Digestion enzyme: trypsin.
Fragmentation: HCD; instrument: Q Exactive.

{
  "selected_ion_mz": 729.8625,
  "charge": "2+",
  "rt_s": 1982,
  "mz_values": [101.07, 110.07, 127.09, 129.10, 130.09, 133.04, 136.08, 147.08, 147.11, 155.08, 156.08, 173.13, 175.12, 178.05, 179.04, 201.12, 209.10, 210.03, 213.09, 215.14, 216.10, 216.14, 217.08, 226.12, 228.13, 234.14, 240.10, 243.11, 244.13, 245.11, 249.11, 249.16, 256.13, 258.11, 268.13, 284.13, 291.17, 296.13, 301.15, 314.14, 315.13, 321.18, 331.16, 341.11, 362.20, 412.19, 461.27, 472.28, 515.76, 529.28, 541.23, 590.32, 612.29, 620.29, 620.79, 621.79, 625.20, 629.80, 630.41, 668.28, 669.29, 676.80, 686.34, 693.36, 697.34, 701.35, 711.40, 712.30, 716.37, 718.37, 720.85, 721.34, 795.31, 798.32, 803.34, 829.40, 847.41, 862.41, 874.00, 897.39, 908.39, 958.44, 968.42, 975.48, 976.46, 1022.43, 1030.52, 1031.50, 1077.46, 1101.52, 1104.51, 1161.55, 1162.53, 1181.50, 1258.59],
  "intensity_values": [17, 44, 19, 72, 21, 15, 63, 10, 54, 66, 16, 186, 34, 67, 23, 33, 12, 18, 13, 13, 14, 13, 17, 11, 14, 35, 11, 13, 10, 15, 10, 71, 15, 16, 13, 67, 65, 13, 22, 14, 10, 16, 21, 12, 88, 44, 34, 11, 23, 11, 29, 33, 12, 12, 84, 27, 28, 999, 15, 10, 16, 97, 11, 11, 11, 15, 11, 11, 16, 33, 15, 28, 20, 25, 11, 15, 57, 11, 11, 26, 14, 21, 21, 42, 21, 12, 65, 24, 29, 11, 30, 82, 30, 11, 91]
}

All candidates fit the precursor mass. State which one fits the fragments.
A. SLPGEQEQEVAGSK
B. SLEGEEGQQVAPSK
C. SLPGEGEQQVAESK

A; SLPGEQEQEVAGSK.

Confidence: 0.99
Fragment ions:
  101.07 immonium Q
  127.09 int. PG-CO
  129.10 y1-H2O
  130.09 y1-NH3
  147.11 y1
  155.08 int. PG
  173.13 a2
  201.12 b2
  216.10 int. AGS
  216.14 y2-H2O
  228.13 int. VAG
  234.14 y2
  240.10 int. EQ-H2O
  258.11 int. EQ
  284.13 int. PGE
  291.17 y3
  315.13 int. GEQ
  362.20 y4
  412.19 int. PGEQ
  461.27 y5
  541.23 int. PGEQE
  590.32 y6
  612.29 b6
  620.79 y12-H2O^2
  629.80 y12^2
  669.29 int. PGEQEQ
  686.34 y13^2
  701.35 y7-NH3
  718.37 y7
  720.85 p-H2O^2
  721.34 p-NH3^2
  829.40 y8-H2O
  847.41 y8
  958.44 y9-NH3
  975.48 y9
  1104.51 y10
  1161.55 y11
  1258.59 y12